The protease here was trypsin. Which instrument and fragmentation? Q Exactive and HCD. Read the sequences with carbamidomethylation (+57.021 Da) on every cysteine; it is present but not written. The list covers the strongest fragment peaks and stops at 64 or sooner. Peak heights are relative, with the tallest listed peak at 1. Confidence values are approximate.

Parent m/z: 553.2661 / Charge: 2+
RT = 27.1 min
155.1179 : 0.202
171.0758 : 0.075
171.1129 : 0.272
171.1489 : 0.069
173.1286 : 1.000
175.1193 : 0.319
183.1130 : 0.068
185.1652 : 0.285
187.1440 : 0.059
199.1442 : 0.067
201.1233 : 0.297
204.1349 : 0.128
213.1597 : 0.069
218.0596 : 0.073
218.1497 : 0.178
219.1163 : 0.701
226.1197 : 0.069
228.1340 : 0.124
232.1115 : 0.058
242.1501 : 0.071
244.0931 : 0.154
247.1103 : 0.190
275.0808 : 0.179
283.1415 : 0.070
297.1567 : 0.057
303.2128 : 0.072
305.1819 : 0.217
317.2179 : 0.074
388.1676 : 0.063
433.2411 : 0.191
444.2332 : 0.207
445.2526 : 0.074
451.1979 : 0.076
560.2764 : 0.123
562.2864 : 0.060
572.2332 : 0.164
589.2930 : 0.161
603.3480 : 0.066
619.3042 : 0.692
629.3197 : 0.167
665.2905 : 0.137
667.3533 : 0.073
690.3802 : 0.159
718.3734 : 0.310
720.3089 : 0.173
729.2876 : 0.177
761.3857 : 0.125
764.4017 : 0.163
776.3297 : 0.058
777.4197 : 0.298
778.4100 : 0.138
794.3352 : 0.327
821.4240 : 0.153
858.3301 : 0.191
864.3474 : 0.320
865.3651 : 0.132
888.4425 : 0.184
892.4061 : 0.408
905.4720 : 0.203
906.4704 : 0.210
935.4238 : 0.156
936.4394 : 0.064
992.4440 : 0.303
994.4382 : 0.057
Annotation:
  204.1349 y2
  305.1819 y3
  433.2411 y5
  562.2864 y6
  619.3042 y7
  718.3734 y8
  935.4238 y10
  992.4440 y11
  171.1129 b2
  228.1340 b3
  388.1676 b4
  244.0931 internal-GEG
  275.0808 internal-GGC
Best hit: LGGCVGEGATGK (good, 90%)
Molecular formula: C44H76N14O17S; Calculated monoisotopic mass: 1104.5234 Da; Error: -5.2 ppm; Intensity explained: 24%; Bonds covered: 9 of 11; Precursor neutral mass: 1104.518 Da; Residues the ladder does not order: G8-A9, G11-K12